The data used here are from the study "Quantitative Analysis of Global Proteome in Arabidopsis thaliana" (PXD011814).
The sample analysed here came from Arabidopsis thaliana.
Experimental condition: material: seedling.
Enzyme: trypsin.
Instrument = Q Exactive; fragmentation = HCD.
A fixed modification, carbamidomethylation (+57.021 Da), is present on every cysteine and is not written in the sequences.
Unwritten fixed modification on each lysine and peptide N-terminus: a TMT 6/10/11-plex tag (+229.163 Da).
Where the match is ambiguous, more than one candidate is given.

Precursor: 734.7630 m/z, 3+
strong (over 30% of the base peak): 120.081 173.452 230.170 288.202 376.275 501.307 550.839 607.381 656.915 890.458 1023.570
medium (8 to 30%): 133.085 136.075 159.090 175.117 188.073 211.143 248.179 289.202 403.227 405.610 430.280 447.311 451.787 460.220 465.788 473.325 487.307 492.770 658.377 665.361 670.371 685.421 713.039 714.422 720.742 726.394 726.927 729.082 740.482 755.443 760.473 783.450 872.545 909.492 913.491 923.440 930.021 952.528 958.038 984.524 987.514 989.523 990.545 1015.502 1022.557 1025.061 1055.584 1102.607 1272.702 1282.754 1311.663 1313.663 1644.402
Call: DDKIAVLVGTITDDLR 99%
Molecular formula: C91[13C]8H170N22[15N]2O31 | Monoisotopic mass: 2201.2673 Da | Precursor mass error: -0.1 ppm | Share of listed intensity explained: 41% | Bond coverage: 10 of 15 | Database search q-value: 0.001 | Measured neutral mass: 2201.267 Da | Order not shown by the fragments: D1-D2, K3-I4, T10-D13
Interpreted peaks: 175.117 = y1, 230.170 = intact tag, 288.202 = y2, 403.227 = y3, 460.220 = b2, 465.788 = b4²⁺, 501.307 = b5²⁺, 550.839 = b6²⁺, 607.381 = b7²⁺, 656.915 = b8²⁺, 685.421 = b9²⁺, 729.082 = p-NH3³⁺, 890.458 = y8, 958.038 = b14²⁺, 989.523 = y9, 1102.607 = y10, 1272.702 = y12